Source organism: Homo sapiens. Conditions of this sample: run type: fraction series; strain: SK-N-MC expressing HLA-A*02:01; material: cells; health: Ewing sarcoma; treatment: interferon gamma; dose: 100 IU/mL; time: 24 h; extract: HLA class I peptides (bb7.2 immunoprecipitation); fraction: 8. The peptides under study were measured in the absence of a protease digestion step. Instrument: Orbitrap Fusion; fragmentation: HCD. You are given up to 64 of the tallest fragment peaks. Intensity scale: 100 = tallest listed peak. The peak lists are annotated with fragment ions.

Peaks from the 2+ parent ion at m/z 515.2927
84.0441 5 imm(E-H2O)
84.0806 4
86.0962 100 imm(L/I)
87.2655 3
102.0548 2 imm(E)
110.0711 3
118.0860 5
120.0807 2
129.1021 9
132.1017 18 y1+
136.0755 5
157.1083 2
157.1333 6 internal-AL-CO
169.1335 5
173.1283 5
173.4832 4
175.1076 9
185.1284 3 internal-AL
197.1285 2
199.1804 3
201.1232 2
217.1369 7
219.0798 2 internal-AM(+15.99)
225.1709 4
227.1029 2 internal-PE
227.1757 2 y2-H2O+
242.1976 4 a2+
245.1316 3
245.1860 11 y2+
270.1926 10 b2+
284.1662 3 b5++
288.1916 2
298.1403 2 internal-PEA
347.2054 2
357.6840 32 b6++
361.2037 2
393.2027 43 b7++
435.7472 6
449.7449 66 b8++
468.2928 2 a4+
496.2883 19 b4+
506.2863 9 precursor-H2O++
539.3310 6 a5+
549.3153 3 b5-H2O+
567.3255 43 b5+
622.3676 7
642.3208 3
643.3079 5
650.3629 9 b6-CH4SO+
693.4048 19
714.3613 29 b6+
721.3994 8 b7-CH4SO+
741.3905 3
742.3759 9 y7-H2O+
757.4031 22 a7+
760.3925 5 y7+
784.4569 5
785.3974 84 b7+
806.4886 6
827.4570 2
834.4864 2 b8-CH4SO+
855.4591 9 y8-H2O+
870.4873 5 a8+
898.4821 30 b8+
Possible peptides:
1. RIPEAM(+15.99)ALI | confident
Chemical formula: C45H80N12O13S
Calculated mass: 1028.5689 Da
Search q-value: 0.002
Source protein: Zinc finger protein 654 (ZNF654, Q8IZM8)
Neutral mass: 1028.571 Da